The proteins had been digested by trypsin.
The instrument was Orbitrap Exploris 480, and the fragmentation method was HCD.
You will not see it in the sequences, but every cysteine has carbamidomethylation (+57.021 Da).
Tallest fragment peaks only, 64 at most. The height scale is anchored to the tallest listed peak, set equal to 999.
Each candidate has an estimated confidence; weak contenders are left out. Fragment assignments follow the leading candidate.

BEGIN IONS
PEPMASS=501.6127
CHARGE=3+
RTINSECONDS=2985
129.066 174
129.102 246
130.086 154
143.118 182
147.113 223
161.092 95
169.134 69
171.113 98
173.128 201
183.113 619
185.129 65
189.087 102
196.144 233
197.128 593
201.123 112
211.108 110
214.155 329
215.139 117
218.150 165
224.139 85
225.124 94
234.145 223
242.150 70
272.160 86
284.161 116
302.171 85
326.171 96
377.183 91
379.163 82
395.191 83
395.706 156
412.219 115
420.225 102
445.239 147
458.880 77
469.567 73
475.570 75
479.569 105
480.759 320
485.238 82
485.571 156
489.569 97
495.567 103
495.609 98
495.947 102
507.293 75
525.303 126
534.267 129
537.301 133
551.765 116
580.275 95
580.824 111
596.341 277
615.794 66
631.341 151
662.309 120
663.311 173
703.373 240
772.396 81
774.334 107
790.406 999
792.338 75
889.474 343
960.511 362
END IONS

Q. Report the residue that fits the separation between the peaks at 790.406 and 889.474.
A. The observed gap, 99.068, agrees with the residue mass of valine (V), 99.068.

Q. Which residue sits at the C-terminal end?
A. It is lysine (K).

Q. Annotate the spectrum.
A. y1 +K (147.113), y2 +A (218.150), y6 (703.373), y7 +S (790.406), y7²⁺ (395.706), y8 +V (889.474), y8²⁺ (445.239), y9 +A (960.511), y9²⁺ (480.759), y10²⁺ +I (537.301), y12²⁺ +TS (631.341), b2 +QI (242.150), y1-H2O (129.102), y1-NH3 (130.086), y2-NH3 (201.123), y7-H2O (772.396), b2-H2O (224.139), b2-NH3 (225.124), b3-NH3 (326.171), b4-H2O (412.219), b5-H2O (525.303), b6-H2O (596.341), a2 (214.155), parent-H2O³⁺ (495.609), int AV-CO (143.118), int TS-CO (161.092), int AV (171.113), int IA (185.129), int TS (189.087), int IT-H2O (197.128), int IT (215.139), int SIA (272.160), int ITS-H2O (284.161), int ITS (302.171), parent-H2O³⁺+i (495.947)

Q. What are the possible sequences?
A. QITSIAVSAEREAK
P(correct): 0.99

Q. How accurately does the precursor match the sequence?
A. Theory gives m/z 501.6106; the error is then +4.2 ppm.

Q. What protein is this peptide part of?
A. Caprin homolog (LOC113508429, A0A7E5X247), residues 84 to 97.

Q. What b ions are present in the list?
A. b2.